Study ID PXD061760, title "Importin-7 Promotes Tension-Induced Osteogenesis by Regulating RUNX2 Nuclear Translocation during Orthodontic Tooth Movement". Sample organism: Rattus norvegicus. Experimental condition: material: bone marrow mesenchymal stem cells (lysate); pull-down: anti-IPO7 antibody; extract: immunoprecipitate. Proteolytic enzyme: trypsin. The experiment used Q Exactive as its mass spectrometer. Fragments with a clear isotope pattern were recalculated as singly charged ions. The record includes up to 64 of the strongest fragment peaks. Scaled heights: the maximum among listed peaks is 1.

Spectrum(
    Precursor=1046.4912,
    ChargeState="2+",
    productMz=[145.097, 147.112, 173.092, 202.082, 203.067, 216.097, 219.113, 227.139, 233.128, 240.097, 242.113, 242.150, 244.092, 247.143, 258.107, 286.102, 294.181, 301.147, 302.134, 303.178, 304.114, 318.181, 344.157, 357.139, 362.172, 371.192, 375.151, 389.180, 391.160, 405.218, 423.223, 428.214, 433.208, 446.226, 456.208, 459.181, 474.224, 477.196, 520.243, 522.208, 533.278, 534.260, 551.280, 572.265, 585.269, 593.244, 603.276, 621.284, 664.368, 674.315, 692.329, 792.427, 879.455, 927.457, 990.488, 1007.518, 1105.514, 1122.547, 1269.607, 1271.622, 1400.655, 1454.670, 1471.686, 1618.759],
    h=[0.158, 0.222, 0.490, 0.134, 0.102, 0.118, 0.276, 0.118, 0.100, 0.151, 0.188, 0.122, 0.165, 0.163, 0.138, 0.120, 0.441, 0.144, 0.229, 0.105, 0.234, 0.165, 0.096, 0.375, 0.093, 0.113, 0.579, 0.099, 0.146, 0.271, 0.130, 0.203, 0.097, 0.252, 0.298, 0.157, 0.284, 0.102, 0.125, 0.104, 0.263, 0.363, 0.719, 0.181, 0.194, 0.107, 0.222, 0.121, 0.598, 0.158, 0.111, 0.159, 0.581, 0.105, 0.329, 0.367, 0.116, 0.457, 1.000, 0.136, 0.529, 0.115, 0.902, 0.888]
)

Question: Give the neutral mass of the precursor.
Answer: 2090.968 Da. Working: subtract the proton mass 1.00728 from the m/z, then multiply by 2.

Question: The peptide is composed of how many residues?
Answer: Its length is 18 residues.

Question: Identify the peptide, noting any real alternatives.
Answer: ATSN(+0.98)VFAMFDQSQIQEFK
Match confidence: confident, 99%

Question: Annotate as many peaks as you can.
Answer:
145.097: a2
147.112: y1
173.092: b2
203.067: internal SN(+0.98)
216.097: internal QS
219.113: internal FA
240.097: internal QE-H2O
242.113: b3-H2O
242.150: internal QI
244.092: internal DQ
247.143: internal VF
258.107: internal QE
286.102: internal TSN(+0.98)-H2O
294.181: y2
302.134: internal SN(+0.98)V
304.114: internal TSN(+0.98)
318.181: internal VFA
344.157: internal QSQ
357.139: b4-H2O
362.172: internal N(+0.98)VF
371.192: internal IQE
375.151: b4
391.160: internal FDQ
405.218: y3-H2O
423.223: y3
433.208: internal N(+0.98)VFA
446.226: a5
456.208: b5-H2O
459.181: internal DQSQ
474.224: b5
533.278: y4-H2O
534.260: y4-NH3
551.280: y4
603.276: b6-H2O
621.284: b6
664.368: y5
674.315: b7-H2O
692.329: b7
792.427: y6
879.455: y7
990.488: y8-NH3
1007.518: y8
1105.514: y9-NH3
1122.547: y9
1269.607: y10
1400.655: y11
1454.670: y12-NH3
1471.686: y12
1618.759: y13

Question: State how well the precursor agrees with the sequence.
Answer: theoretical_mz=1046.4882; error=+2.8 ppm.

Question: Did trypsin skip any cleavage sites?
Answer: None.

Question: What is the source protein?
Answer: Myosin regulatory light chain RLC-A (Rlc-a, P13832), residues 18 to 35; number of other genes with the same peptide: 4.

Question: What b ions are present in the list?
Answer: b2, b4, b5, b6 and b7.